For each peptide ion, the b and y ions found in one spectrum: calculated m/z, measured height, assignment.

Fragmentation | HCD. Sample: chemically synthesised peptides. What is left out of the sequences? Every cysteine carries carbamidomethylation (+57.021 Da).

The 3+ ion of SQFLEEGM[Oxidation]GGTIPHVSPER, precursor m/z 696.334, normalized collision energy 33
175.119 7 y1
216.098 74 b2
304.162 1 y2
362.690 6 y6++
363.166 27 b3
401.214 11 y3
411.217 13 y7++
467.759 2 y8++
476.250 4 b4
488.246 36 y4
546.793 1 y10++
575.304 5 y11++
587.315 13 y5
605.293 1 b5
648.822 1 y12++
677.333 11 y13++
724.374 8 y6
734.336 1 b6
741.854 6 y14++
806.375 11 y15++
821.426 100 y7
862.917 5 y16++
934.510 7 y8
936.451 5 y17++
1035.558 4 y9
1092.580 5 y10
1149.601 12 y11
1296.636 1 y12
1353.658 1 y13

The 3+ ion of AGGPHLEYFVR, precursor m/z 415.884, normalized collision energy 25
129.066 6 b2
175.119 3 y1
186.087 1 b3
210.603 1 b5++
211.132 1 y3++
267.145 1 b6++
274.187 4 y2
283.140 1 b4
292.663 1 y4++
331.666 1 b7++
413.198 1 b8++
413.727 1 y6++
420.199 1 b5
421.256 7 y3
482.256 8 y7++
530.782 9 y8++
533.283 1 b6
559.293 19 y9++
584.319 8 y4
587.804 100 y10++
662.326 3 b7
713.362 9 y5
825.389 1 b8
826.446 8 y6
963.505 3 y7

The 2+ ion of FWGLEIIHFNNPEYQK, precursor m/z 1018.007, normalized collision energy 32
147.113 39 y1
275.171 28 y2
334.155 50 b2
391.176 96 b3
438.235 34 y3
633.303 35 b5
664.330 69 y5
778.373 21 y6
851.433 15 y14++
892.416 28 y7
996.530 18 b8
1039.484 66 y8
1143.599 29 b9
1176.543 100 y9
1257.641 22 b10
1289.627 45 y10
1371.684 36 b11
1402.711 38 y11
1531.754 17 y12
1701.859 20 y14

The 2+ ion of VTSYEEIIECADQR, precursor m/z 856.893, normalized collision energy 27
175.119 6 y1
201.123 13 b2
288.155 2 b3
303.178 15 y2
418.204 11 y3
451.219 2 b4
489.242 16 y4
580.261 8 b5
649.272 40 y5
709.304 16 b6
713.319 2 y11++
756.835 2 y12++
778.315 81 y6
807.359 2 y13++
822.388 22 b7
891.399 100 y7
935.472 7 b8
1004.483 44 y8
1064.515 1 b9
1133.526 39 y9
1224.545 2 b10
1262.568 28 y10
1425.631 7 y11
1512.663 10 y12

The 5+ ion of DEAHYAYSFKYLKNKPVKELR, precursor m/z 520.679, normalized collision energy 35
175.119 40 y1
227.090 2 b4++
245.077 33 b2
273.174 5 y4++
288.203 66 y2
308.622 2 b5++
316.114 2 b3
322.708 1 y5++
344.140 3 b6++
371.235 78 y6++
371.236 78 y9+++
408.931 2 y10+++
417.246 39 y3
435.282 14 y7++
453.173 22 b4
463.286 16 y11+++
492.303 19 y8++
505.984 27 y12+++
545.341 43 y4
555.007 28 y13+++
556.351 42 y9++
584.017 71 y14+++
612.893 38 y10++
616.236 13 b5
638.372 33 y15+++
644.409 18 y5
662.051 20 y16+++
687.273 23 b6
694.425 69 y11++
716.405 26 y17+++
741.462 100 y6
758.472 23 y12++
762.092 3 y18+++
832.006 7 y13++
869.557 7 y7
875.522 8 y14++
957.054 5 y15++
983.600 11 y8
992.573 4 y16++
1111.695 4 y9

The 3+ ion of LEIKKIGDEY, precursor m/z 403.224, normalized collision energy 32
182.081 100 y1
243.134 71 b2
311.124 1 y2
356.218 4 b3
391.760 2 b7++
426.727 2 y7++
449.274 9 b8++
483.269 4 y8++
513.795 3 b9++
547.790 1 y9++
596.256 2 y5
612.408 6 b5
724.351 9 y6
725.492 1 b6
852.446 9 y7
897.540 2 b8

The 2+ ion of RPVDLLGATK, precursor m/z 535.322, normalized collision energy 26
147.113 84 y1
248.160 100 y2
254.161 3 b2
319.198 16 y3
347.716 4 b6++
353.230 6 b3
376.219 38 y4
376.227 38 b7++
411.745 17 b8++
457.271 5 y9++
462.269 24 b9++
468.257 64 b4
489.303 6 y5
581.341 9 b5
602.387 40 y6
694.425 20 b6
717.414 3 y7
751.446 20 b7
816.483 1 y8
822.483 56 b8
913.535 20 y9
923.531 43 b9

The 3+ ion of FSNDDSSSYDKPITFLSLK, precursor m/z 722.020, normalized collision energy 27
147.113 6 y1
235.108 36 b2
260.197 5 y2
347.229 7 y3
349.151 2 b3
459.787 8 y8++
460.313 4 y4
464.178 7 b4
523.834 6 y9++
579.205 3 b5
581.348 2 y10++
607.381 4 y5
662.879 4 y11++
666.237 1 b6
706.395 7 y12++
708.429 9 y6
749.911 14 y13++
753.269 1 b7
779.339 1 b14++
793.427 24 y14++
821.513 2 y7
840.301 1 b8
850.941 29 y15++
908.454 37 y16++
918.566 28 y8
952.931 1 b17++
965.476 100 y17++
1003.364 1 b9
1008.992 80 y18++
1046.661 5 y9
1118.391 2 b10
1161.688 4 y10
1246.486 1 b11
1324.751 1 y11
1411.783 1 y12
1498.815 1 y13

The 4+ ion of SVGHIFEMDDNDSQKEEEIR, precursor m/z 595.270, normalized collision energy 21
175.119 3 y1
187.108 19 b2
288.203 5 y2
321.174 2 b6++
385.695 19 b7++
417.246 3 y3
451.215 11 b8++
493.218 6 y12+++
494.272 5 b5
508.729 10 b9++
509.762 8 y8++
536.898 20 y13+++
566.242 4 b10++
567.275 13 y9++
624.297 14 y10++
641.341 10 b6
675.331 4 y5
681.810 37 y11++
731.324 100 y18+++
739.324 94 y12++
764.346 6 y19+++
770.383 34 b7
804.844 33 y13++
869.365 6 y14++
901.424 6 b8
942.899 5 y15++

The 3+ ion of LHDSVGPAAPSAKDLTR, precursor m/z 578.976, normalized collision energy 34
175.119 13 y1
251.150 41 b2
276.167 2 y2
352.208 3 y6++
353.680 7 b7++
366.177 13 b3
389.198 6 b8++
389.251 12 y3
395.725 5 y7++
444.251 56 y8++
453.209 3 b4
479.769 11 y9++
504.278 13 y4
515.288 3 y10++
552.278 7 b5
563.814 15 y11++
592.325 25 y12++
609.299 26 b6
632.373 11 y5
641.859 6 y13++
685.375 10 y14++
703.410 12 y6
730.381 3 b15++
742.889 15 y15++
777.389 14 b8
790.442 26 y7
811.418 3 y16++
848.426 13 b9
887.495 100 y8
958.532 11 y9
1029.569 6 y10
1126.621 7 y11
1183.643 6 y12

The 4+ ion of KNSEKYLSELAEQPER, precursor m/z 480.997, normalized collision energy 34
175.119 36 y1
201.111 15 y3++
304.162 10 y2
401.214 100 y3
432.235 3 b7++
459.220 3 b4
475.751 1 b8++
529.273 13 y4
531.270 7 y13+++
540.272 9 b9++
587.315 4 b5
596.814 7 b10++
632.333 5 b11++
658.315 10 y5
729.353 3 y6
750.378 3 b6
863.462 5 b7
950.494 2 b8
1079.537 3 b9

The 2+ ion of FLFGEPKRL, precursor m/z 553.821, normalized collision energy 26
132.102 3 y1
261.160 43 b2
288.203 2 y2
350.211 4 y6++
408.228 5 b3
416.298 1 y3
423.745 88 y7++
465.250 2 b4
480.287 27 y8++
488.274 3 b8++
513.351 32 y4
594.292 5 b5
642.393 6 y5
699.415 49 y6
846.483 100 y7

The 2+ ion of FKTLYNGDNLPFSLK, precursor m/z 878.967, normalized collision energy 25
147.113 16 y1
260.197 10 y2
276.171 73 b2
347.229 16 y3
377.218 14 b3
490.302 12 b4
591.350 88 y5
653.366 27 b5
805.433 30 y14++
818.477 13 y7
939.457 11 b8
990.525 50 y9
1104.568 79 y10
1166.584 56 b10
1267.632 80 y11
1380.716 54 y12
1481.763 100 y13